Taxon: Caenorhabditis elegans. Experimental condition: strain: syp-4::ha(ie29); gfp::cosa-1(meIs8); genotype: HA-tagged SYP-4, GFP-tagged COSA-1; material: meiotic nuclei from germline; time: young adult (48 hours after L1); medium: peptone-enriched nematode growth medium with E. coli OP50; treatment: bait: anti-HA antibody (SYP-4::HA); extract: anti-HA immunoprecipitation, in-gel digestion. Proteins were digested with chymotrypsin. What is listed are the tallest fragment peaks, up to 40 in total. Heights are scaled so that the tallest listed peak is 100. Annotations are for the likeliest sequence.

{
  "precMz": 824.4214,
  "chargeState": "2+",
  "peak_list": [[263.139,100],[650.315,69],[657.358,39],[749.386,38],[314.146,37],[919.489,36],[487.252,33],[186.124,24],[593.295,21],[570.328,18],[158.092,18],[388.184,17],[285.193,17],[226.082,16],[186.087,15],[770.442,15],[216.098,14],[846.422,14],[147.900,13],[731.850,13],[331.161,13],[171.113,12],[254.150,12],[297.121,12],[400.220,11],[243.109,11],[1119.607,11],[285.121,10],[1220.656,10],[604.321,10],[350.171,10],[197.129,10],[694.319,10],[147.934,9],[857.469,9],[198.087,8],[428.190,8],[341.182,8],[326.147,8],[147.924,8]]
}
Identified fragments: a2+ = 158.092 | int(IG) = 171.113 | b2+ = 186.087 | int(GK) = 186.124 | int(NT-H2O) = 198.087 | int(NT) = 216.098 | int(QN) = 243.109 | y2+ = 263.139 | int(VGK) = 285.193 | b3-NH3+ = 297.121 | b3+ = 314.146 | int(KDS) = 331.161 | y3+ = 350.171 | int(GKDS) = 388.184 | int(VGKD) = 400.220 | b4+ = 428.190 | y5+ = 593.295 | y6+ = 650.315 | y7+ = 749.386 | y9+ = 919.489 | y11+ = 1119.607 | y12+ = 1220.656
Best candidate: NAQNTSIGIVGKDSPF, 99%
Modified residues: none; Molecular formula: C71H114N20O25; Monoisotopic mass: 1646.8264 Da; Protein: Proteasome subunit alpha type-1 (pas-6, O44156)